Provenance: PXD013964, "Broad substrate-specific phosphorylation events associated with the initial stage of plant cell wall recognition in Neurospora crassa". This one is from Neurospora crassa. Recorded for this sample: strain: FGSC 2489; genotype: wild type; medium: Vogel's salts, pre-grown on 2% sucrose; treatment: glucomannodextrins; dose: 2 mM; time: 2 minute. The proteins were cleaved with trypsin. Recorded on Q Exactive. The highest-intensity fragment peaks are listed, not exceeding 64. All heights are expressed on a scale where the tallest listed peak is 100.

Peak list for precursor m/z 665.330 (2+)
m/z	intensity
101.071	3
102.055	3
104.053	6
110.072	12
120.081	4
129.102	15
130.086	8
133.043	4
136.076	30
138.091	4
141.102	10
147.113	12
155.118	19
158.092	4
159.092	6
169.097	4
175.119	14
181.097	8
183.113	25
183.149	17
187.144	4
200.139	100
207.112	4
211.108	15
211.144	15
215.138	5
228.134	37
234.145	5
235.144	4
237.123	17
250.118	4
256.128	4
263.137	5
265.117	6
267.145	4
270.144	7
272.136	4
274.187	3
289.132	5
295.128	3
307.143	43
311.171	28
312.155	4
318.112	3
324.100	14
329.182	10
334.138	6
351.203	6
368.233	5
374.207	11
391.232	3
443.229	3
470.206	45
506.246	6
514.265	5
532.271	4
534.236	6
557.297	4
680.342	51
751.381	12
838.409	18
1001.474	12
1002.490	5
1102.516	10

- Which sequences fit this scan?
  NLTYSAPIYC(+57.02)K (very high, 99%)

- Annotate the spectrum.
  147.113: y1
307.143: y2
470.206: y3
680.342: y5
751.381: y6
838.409: y7
1001.474: y8
1102.516: y9
228.134: b2
329.182: b3
129.102: y1-H2O
130.086: y1-NH3
289.132: y2-H2O
211.108: b2-NH3
311.171: b3-H2O
312.155: b3-NH3
200.139: a2
141.102: AP-CO internal
169.097: AP internal
183.149: PI-CO internal
187.144: LT-CO internal
211.144: PI internal
215.138: LT internal
237.123: TY-CO internal
256.128: SAP internal
265.117: TY internal
324.100: YC(+57.02) internal
374.207: PIY internal
534.236: PIYC(+57.02) internal
133.043: immonium C(cam)
136.076: immonium Y

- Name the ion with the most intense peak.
  The signal at m/z 200.139 corresponds to a2, namely the first 2 residues (NL), charge 1+, minus CO.

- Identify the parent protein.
  DNA-directed RNA polymerase subunit beta (NCU05120, Q7RYF4), residues 140 to 150.

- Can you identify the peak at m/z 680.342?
  m/z 680.342 represents y5, namely the last 5 residues (PIYCK), charge 1+.